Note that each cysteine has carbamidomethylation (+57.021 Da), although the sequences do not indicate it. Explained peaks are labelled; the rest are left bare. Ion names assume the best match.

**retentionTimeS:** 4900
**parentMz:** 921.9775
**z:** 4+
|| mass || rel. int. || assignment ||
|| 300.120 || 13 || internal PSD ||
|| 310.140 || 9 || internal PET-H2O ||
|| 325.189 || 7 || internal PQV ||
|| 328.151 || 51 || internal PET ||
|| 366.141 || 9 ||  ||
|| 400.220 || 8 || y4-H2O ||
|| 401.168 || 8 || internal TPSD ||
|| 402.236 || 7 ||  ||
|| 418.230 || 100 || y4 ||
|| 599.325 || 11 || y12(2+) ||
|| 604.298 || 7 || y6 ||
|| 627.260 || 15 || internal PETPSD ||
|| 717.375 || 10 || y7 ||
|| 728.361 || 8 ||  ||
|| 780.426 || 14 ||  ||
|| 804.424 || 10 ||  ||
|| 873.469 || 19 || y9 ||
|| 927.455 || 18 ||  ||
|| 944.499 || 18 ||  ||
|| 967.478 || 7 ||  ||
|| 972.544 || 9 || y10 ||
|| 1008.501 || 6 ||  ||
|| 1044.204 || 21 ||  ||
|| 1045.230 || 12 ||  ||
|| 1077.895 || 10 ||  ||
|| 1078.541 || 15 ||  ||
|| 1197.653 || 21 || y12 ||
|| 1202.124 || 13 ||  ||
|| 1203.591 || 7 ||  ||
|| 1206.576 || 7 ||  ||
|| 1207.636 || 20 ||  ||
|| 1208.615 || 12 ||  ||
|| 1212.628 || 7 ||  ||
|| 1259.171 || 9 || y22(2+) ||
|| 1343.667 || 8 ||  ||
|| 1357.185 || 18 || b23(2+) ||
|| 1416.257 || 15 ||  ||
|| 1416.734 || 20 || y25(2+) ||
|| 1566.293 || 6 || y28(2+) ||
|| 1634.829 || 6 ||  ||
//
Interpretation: LLPETPSDPFAIWQ[Deamidated]ITDRDYKPQVGVIADPSSK - 35%; LLPETPSDPFAIWQITDRDYKPQVGVIADPSSK as its M+1 isotope - 10%; something unlisted - 55%

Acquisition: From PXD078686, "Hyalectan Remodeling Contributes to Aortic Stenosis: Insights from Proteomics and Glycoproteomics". The analysed material came from Homo sapiens. Sample conditions: material: aortic valve leaflet; extract: 4 M guanidine hydrochloride extract (core matrisome), deglycosylated. For digestion, trypsin was used. Run on Q Exactive HF, fragmented with HCD.